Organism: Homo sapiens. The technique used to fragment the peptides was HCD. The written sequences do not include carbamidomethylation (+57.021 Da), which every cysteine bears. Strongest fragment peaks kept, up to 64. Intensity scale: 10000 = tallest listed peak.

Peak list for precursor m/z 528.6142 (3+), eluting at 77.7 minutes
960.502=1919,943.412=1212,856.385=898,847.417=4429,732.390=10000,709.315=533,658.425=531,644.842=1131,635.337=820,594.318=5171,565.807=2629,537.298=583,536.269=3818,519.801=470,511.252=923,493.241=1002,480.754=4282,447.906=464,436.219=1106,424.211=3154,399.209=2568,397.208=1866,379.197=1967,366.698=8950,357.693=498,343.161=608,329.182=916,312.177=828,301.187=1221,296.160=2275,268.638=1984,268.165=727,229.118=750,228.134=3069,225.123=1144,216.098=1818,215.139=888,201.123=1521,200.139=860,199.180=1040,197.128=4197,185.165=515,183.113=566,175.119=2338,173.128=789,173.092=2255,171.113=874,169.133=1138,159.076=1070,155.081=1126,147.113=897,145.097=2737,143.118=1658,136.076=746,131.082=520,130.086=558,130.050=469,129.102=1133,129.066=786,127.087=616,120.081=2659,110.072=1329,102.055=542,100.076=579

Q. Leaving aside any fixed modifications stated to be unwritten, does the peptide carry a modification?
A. Yes, the peptide bears cyclisation to pyroglutamate on the N-terminus.

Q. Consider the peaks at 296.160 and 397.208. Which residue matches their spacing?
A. The distance between the peaks is 101.048, which fits the residue mass of threonine (T), 101.048.

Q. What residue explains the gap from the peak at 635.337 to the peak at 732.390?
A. The gap amounts to 97.053; the matching residue is proline (P) at residue mass 97.053.

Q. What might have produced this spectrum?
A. (pyro)-QIATGGIIDPVHSHR
Confidence in the match: confident, 99%

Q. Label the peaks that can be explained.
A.
110.072	H immonium
131.082	int. TG-CO
143.118	int. GI-CO
145.097	int. AT-CO
155.081	int. AT-H2O
159.076	int. TG
171.113	int. GI
173.092	int. AT
175.119	y_1
197.128	a_2
201.123	int. ID-CO
216.098	int. TGG
225.123	b_2
228.134	int. GGI
229.118	int. ID
268.165	a_3
268.638	y_4++
296.160	b_3
312.177	y_2
329.182	int. TGGI
357.693	y_6-H2O++
366.698	y_6++
379.197	b_4-H2O
397.208	b_4
399.209	y_3
424.211	y_7++
436.219	b_5-H2O
480.754	y_8++
493.241	b_6-H2O
511.252	b_6
536.269	y_4
537.298	y_9++
565.807	y_10++
594.318	y_11++
635.337	y_5
644.842	y_12++
732.390	y_6
847.417	y_7
960.502	y_8